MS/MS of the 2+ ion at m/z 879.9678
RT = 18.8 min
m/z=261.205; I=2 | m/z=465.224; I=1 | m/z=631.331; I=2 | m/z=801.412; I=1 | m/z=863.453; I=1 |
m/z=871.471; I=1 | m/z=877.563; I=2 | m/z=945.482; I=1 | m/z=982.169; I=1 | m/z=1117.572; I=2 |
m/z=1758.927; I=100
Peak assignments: y8 at 945.482, y10 at 1117.572, b9 2+ at 465.224, precursor at 1758.927
Call: KEIEAATADDKNNVLK
How sure: tentative
Neutral mass: 1757.921 Da

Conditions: The sample under study is from Flavobacterium johnsoniae. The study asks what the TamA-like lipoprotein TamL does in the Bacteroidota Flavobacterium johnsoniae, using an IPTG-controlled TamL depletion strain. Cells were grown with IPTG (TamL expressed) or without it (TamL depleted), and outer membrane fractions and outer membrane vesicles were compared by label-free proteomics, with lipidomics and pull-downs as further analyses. Sample details: medium: CYE medium. Peptides were generated by digestion with trypsin. Acquisition was done on timsTOF Pro.